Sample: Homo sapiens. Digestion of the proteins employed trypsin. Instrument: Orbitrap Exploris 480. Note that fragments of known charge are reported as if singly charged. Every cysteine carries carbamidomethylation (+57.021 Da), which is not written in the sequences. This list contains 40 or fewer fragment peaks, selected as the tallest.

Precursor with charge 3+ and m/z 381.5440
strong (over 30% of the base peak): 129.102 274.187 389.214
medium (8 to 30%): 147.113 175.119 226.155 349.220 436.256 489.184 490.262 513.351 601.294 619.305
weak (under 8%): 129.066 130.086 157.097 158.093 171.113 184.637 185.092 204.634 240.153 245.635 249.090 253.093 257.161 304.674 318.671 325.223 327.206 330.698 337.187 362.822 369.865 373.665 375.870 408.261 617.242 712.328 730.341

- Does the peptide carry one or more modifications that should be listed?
  Nope.

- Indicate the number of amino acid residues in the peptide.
  The peptide is 10 residues long.

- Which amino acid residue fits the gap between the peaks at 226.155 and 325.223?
  Observed 99.068, residue mass 99.068, matched to valine (V).

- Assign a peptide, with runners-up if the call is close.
  PKVAQETDVR - 99%

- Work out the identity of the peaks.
  175.119 [y1 +R]; 274.187 [y2 +V]; 389.214 [y3 +D]; 490.262 [y4 +T]; 245.635 [y4²⁺]; 619.305 [y5 +E]; 226.155 [b2 +PK]; 325.223 [b3 +V]; 158.093 [y1-NH3]; 257.161 [y2-NH3]; 601.294 [y5-H2O]; 730.341 [y6-NH3]; 318.671 [b6-NH3²⁺]; 375.870 [precursor-NH3³⁺]; 171.113 [internal-VA]

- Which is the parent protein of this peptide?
  DNA repair protein RAD50 (RAD50, Q92878), residues 70 to 79.

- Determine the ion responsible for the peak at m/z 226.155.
  That peak, m/z 226.155, is b2: the first 2 residues (PK), charge 1+.